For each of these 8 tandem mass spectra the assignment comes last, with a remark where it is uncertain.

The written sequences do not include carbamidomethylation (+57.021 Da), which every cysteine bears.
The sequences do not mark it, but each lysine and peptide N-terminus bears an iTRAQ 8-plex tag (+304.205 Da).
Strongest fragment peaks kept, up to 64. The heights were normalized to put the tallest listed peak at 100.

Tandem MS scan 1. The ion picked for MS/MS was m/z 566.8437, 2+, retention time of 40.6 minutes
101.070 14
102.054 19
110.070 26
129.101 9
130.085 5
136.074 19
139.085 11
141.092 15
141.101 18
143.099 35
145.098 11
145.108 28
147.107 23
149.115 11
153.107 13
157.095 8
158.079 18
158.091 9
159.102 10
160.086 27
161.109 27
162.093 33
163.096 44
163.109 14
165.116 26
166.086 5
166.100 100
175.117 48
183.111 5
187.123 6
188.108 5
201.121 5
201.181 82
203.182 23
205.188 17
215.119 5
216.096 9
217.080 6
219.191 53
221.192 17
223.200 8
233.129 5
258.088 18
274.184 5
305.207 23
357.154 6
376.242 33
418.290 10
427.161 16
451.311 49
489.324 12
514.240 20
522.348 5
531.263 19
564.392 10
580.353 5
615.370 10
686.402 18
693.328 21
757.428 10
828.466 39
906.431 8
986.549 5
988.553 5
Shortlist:
- AIIPCVR - very likely, 90%
Modified residues: only the fixed ones
Theoretical neutral mass: 1131.6741 Da
Matched intensity: 15%
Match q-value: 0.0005
Observed mass: 1131.673 Da
Interpreted peaks:
101.070 14 ?
102.054 19 ?
110.070 26 ?
129.101 9 ?
130.085 5 ?
136.074 19 ?
139.085 11 ?
141.092 15 ?
141.101 18 ?
143.099 35 ?
145.098 11 ?
145.108 28 ?
147.107 23 ?
149.115 11 ?
153.107 13 ?
157.095 8 ?
158.079 18 ?
158.091 9 y1-NH3
159.102 10 ?
160.086 27 ?
161.109 27 ?
162.093 33 ?
163.096 44 ?
163.109 14 ?
165.116 26 ?
166.086 5 ?
166.100 100 ?
175.117 48 y1
183.111 5 ?
187.123 6 ?
188.108 5 ?
201.121 5 ?
201.181 82 ?
203.182 23 ?
205.188 17 ?
215.119 5 ?
216.096 9 ?
217.080 6 ?
219.191 53 ?
221.192 17 ?
223.200 8 ?
233.129 5 ?
258.088 18 ?
274.184 5 y2
305.207 23 intact tag
357.154 6 ?
376.242 33 b1
418.290 10 ?
427.161 16 ?
451.311 49 ?
489.324 12 b2
514.240 20 y4-NH3
522.348 5 ?
531.263 19 y4
564.392 10 ?
580.353 5 ?
615.370 10 ?
686.402 18 ?
693.328 21 ?
757.428 10 y6
828.466 39 ?
906.431 8 ?
986.549 5 ?
988.553 5 ?

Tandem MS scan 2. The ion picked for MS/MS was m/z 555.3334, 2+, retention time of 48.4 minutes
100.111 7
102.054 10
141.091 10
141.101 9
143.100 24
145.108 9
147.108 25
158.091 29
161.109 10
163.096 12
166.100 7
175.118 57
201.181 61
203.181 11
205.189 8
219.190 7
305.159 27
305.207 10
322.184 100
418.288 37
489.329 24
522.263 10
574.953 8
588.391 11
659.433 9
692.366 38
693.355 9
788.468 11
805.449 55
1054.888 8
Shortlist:
- LAVAEFR - near certain, 99%
Modified residues: only the fixed ones
Theoretical neutral mass: 1108.6547 Da
Matched intensity: 57%
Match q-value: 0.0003
Protein: Hsc70Cb, isoform G (Hsp110, M9MSL3)
Protein positions: 708-714
Observed mass: 1108.652 Da
Interpreted peaks:
100.111 7 ?
102.054 10 immonium E
141.091 10 ?
141.101 9 ?
143.100 24 ?
145.108 9 ?
147.108 25 ?
158.091 29 y1-NH3
161.109 10 ?
163.096 12 ?
166.100 7 ?
175.118 57 y1
201.181 61 ?
203.181 11 ?
205.189 8 ?
219.190 7 ?
305.159 27 y2-NH3
305.207 10 intact tag
322.184 100 y2
418.288 37 b1
489.329 24 b2
522.263 10 y4
574.953 8 ?
588.391 11 b3
659.433 9 b4
692.366 38 y6
693.355 9 ?
788.468 11 b5
805.449 55 ?
1054.888 8 ?

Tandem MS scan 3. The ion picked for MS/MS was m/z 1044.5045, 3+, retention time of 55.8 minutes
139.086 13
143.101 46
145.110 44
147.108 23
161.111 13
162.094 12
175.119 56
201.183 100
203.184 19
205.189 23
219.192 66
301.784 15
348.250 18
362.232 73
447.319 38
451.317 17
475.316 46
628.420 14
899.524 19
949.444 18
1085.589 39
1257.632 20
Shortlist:
- GICGPCPS(+79.97)KGGDGDADAAELNLLR - very likely, 90%
Modified residues: phosphorylation on S8
Theoretical neutral mass: 3130.5038 Da
Matched intensity: 44%
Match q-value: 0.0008
Observed mass: 3130.492 Da
Interpreted peaks:
139.086 13 ?
143.101 46 ?
145.110 44 ?
147.108 23 ?
161.111 13 ?
162.094 12 ?
175.119 56 y1
201.183 100 ?
203.184 19 ?
205.189 23 ?
219.192 66 ?
301.784 15 ?
348.250 18 ?
362.232 73 b1
447.319 38 a2
451.317 17 ?
475.316 46 b2
628.420 14 y5
899.524 19 y8
949.444 18 b6
1085.589 39 y10
1257.632 20 y12

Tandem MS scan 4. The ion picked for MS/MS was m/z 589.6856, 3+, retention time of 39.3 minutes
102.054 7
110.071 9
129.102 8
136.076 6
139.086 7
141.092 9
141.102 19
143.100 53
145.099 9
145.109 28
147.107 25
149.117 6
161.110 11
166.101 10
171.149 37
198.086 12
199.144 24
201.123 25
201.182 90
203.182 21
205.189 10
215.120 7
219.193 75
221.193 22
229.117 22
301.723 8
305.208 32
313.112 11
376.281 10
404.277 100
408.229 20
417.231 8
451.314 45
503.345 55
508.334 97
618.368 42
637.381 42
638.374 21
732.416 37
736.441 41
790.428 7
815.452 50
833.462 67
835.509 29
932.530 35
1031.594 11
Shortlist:
- VVDNTVVVEGK - near certain, 99%
Modified residues: only the fixed ones
Theoretical neutral mass: 1766.0399 Da
Matched intensity: 61%
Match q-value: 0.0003
Protein: Heat shock protein 27 (Hsp27, P02518)
Protein positions: 108-118
Observed mass: 1766.035 Da
Interpreted peaks:
102.054 7 immonium E
110.071 9 ?
129.102 8 ?
136.076 6 ?
139.086 7 ?
141.092 9 ?
141.102 19 ?
143.100 53 ?
145.099 9 ?
145.109 28 ?
147.107 25 ?
149.117 6 ?
161.110 11 ?
166.101 10 ?
171.149 37 int VV-CO
198.086 12 ?
199.144 24 int VV
201.123 25 int TV
201.182 90 ?
203.182 21 ?
205.189 10 ?
215.120 7 ?
219.193 75 ?
221.193 22 ?
229.117 22 int VE
301.723 8 ?
305.208 32 intact tag
313.112 11 ?
376.281 10 a1
404.277 100 b1
408.229 20 ?
417.231 8 ?
451.314 45 y1
503.345 55 b2
508.334 97 y2
618.368 42 b3
637.381 42 y3
638.374 21 ?
732.416 37 b4
736.441 41 y4
790.428 7 ?
815.452 50 b5-H2O
833.462 67 b5
835.509 29 y5
932.530 35 b6
1031.594 11 b7

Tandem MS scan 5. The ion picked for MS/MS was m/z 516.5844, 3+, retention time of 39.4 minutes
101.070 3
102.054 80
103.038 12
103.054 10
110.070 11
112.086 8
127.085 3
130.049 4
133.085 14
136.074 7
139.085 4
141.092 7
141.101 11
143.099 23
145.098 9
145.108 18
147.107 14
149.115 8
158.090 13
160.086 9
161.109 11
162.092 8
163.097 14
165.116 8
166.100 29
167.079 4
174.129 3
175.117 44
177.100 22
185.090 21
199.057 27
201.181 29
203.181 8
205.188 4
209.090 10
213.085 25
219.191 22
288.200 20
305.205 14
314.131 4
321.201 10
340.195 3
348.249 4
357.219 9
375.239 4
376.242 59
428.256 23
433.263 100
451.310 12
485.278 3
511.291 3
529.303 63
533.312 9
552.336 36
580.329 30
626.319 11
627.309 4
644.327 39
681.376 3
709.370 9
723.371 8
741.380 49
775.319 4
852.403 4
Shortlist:
- AGFEPDTAS(+79.97)LR - very likely, 95%
Modified residues: phosphorylation on S9
Theoretical neutral mass: 1546.7335 Da
Matched intensity: 60%
Observed mass: 1546.731 Da
Interpreted peaks:
101.070 3 ?
102.054 80 immonium E
103.038 12 ?
103.054 10 ?
110.070 11 ?
112.086 8 immonium R-NH3
127.085 3 ?
130.049 4 ?
133.085 14 ?
136.074 7 ?
139.085 4 ?
141.092 7 ?
141.101 11 ?
143.099 23 ?
145.098 9 ?
145.108 18 ?
147.107 14 ?
149.115 8 ?
158.090 13 y1-NH3
160.086 9 ?
161.109 11 ?
162.092 8 ?
163.097 14 ?
165.116 8 ?
166.100 29 ?
167.079 4 ?
174.129 3 ?
175.117 44 y1
177.100 22 ?
185.090 21 int PD-CO
199.057 27 ?
201.181 29 ?
203.181 8 ?
205.188 4 ?
209.090 10 ?
213.085 25 int PD
219.191 22 ?
288.200 20 y2
305.205 14 intact tag
314.131 4 int PDT
321.201 10 ?
340.195 3 ?
348.249 4 a1
357.219 9 y3-H3PO4
375.239 4 ?
376.242 59 b1
428.256 23 y4-H3PO4
433.263 100 b2
451.310 12 ?
485.278 3 ?
511.291 3 ?
529.303 63 y5-H3PO4
533.312 9 ?
552.336 36 a3
580.329 30 b3
626.319 11 ?
627.309 4 ?
644.327 39 y6-H3PO4
681.376 3 a4
709.370 9 b4
723.371 8 ?
741.380 49 y7-H3PO4
775.319 4 ?
852.403 4 ?

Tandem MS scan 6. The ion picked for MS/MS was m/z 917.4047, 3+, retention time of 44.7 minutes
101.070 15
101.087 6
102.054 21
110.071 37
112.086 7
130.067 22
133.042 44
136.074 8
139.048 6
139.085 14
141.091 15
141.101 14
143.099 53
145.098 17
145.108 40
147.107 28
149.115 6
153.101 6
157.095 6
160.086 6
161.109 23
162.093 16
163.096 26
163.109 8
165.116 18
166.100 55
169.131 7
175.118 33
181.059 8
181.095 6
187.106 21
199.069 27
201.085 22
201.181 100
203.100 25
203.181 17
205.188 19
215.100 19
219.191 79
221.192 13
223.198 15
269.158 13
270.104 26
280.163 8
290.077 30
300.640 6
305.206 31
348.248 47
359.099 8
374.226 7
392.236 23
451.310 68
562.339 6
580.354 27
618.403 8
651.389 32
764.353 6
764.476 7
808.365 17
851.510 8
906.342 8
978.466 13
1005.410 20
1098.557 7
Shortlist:
- STS(+79.97)MDVAESACESCSLAEK - likely, 65%
- ST(+79.97)SMDVAESACESCSLAEK - long shot, 20%
Localization is not certain.
Protein: LD23155p (Rbpn-5, Q9W2M0)
Protein positions: 246-264
Observed mass: 2749.192 Da
Interpreted peaks for the first candidate:
101.070 15 ?
101.087 6 ?
102.054 21 immonium E
110.071 37 ?
112.086 7 ?
130.067 22 ?
133.042 44 immonium C(cam)
136.074 8 ?
139.048 6 ?
139.085 14 ?
141.091 15 ?
141.101 14 ?
143.099 53 ?
145.098 17 ?
145.108 40 ?
147.107 28 ?
149.115 6 ?
153.101 6 ?
157.095 6 ?
160.086 6 ?
161.109 23 ?
162.093 16 ?
163.096 26 ?
163.109 8 ?
165.116 18 ?
166.100 55 ?
169.131 7 ?
175.118 33 ?
181.059 8 ?
181.095 6 ?
187.106 21 ?
199.069 27 ?
201.085 22 ?
201.181 100 ?
203.100 25 ?
203.181 17 ?
205.188 19 ?
215.100 19 ?
219.191 79 ?
221.192 13 ?
223.198 15 ?
269.158 13 ?
270.104 26 ?
280.163 8 ?
290.077 30 ?
300.640 6 ?
305.206 31 intact tag
348.248 47 ?
359.099 8 ?
374.226 7 y4-NH3²⁺
392.236 23 b1
451.310 68 y1
562.339 6 y2-H2O
580.354 27 y2
618.403 8 ?
651.389 32 y3
764.353 6 y11-H2O²⁺
764.476 7 y4
808.365 17 b5-H3PO4
851.510 8 y5
906.342 8 b5
978.466 13 b7-H3PO4
1005.410 20 b6
1098.557 7 y7

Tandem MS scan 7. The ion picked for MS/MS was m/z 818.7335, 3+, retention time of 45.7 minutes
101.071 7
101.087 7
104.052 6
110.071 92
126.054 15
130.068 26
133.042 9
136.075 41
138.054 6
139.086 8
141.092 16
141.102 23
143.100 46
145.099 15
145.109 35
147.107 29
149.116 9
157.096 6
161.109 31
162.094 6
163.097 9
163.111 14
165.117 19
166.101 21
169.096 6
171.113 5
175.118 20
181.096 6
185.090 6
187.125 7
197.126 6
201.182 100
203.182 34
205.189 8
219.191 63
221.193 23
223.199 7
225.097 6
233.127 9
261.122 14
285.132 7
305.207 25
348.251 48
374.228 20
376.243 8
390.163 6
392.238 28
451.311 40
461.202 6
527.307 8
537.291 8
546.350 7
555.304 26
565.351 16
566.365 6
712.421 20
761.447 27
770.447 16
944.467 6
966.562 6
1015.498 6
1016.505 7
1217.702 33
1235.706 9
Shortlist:
- SYPYEAIDDSCHFNK - near certain, 99%
Modified residues: only the fixed ones
Theoretical neutral mass: 2453.1783 Da
Matched intensity: 28%
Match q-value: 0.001
Observed mass: 2453.179 Da
Interpreted peaks:
101.071 7 ?
101.087 7 ?
104.052 6 ?
110.071 92 immonium H
126.054 15 ?
130.068 26 ?
133.042 9 immonium C(cam)
136.075 41 immonium Y
138.054 6 ?
139.086 8 ?
141.092 16 ?
141.102 23 ?
143.100 46 ?
145.099 15 ?
145.109 35 ?
147.107 29 ?
149.116 9 ?
157.096 6 ?
161.109 31 ?
162.094 6 ?
163.097 9 ?
163.111 14 ?
165.117 19 ?
166.101 21 ?
169.096 6 ?
171.113 5 ?
175.118 20 ?
181.096 6 ?
185.090 6 ?
187.125 7 ?
197.126 6 ?
201.182 100 ?
203.182 34 ?
205.189 8 ?
219.191 63 ?
221.193 23 ?
223.199 7 ?
225.097 6 ?
233.127 9 ?
261.122 14 ?
285.132 7 ?
305.207 25 intact tag
348.251 48 ?
374.228 20 ?
376.243 8 ?
390.163 6 int PYE
392.238 28 b1
451.311 40 y1
461.202 6 ?
527.307 8 a2
537.291 8 b2-H2O
546.350 7 ?
555.304 26 b2
565.351 16 y2
566.365 6 ?
712.421 20 y3
761.447 27 ?
770.447 16 ?
944.467 6 b5
966.562 6 ?
1015.498 6 b6
1016.505 7 b6 13C
1217.702 33 ?
1235.706 9 ?

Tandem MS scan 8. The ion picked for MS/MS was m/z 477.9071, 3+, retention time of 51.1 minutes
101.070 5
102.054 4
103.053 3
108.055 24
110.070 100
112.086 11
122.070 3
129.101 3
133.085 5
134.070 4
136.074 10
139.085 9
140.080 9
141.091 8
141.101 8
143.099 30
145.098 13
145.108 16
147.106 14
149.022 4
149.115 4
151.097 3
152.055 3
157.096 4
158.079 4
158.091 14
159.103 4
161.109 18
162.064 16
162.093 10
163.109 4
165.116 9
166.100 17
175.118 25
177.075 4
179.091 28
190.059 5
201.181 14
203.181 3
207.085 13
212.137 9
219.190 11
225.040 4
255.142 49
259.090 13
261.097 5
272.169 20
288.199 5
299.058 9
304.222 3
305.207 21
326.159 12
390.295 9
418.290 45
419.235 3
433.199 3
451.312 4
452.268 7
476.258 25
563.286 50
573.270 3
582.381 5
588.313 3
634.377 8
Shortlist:
- IFS(+79.97)HSGFPR - near certain, 99%
Modified residues: phosphorylation on S3
Theoretical neutral mass: 1430.7015 Da
Matched intensity: 47%
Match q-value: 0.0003
Observed mass: 1430.699 Da
Interpreted peaks:
101.070 5 ?
102.054 4 ?
103.053 3 ?
108.055 24 ?
110.070 100 immonium H
112.086 11 immonium R-NH3
122.070 3 ?
129.101 3 ?
133.085 5 ?
134.070 4 ?
136.074 10 ?
139.085 9 ?
140.080 9 ?
141.091 8 ?
141.101 8 ?
143.099 30 ?
145.098 13 ?
145.108 16 ?
147.106 14 ?
149.022 4 ?
149.115 4 ?
151.097 3 ?
152.055 3 ?
157.096 4 ?
158.079 4 ?
158.091 14 y1-NH3
159.103 4 ?
161.109 18 ?
162.064 16 ?
162.093 10 ?
163.109 4 ?
165.116 9 ?
166.100 17 ?
175.118 25 y1
177.075 4 ?
179.091 28 ?
190.059 5 ?
201.181 14 ?
203.181 3 ?
207.085 13 ?
212.137 9 ?
219.190 11 ?
225.040 4 ?
255.142 49 y2-NH3
259.090 13 ?
261.097 5 ?
272.169 20 y2
288.199 5 ?
299.058 9 ?
304.222 3 ?
305.207 21 intact tag
326.159 12 ?
390.295 9 a1
418.290 45 b1
419.235 3 y3
433.199 3 ?
451.312 4 ?
452.268 7 ?
476.258 25 y4
563.286 50 y5
573.270 3 ?
582.381 5 ?
588.313 3 ?
634.377 8 b3-H3PO4

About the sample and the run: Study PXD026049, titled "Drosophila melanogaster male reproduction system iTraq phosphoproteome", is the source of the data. Species of origin: Drosophila melanogaster. The digest was prepared with trypsin. Acquisition: HCD on Q Exactive HF.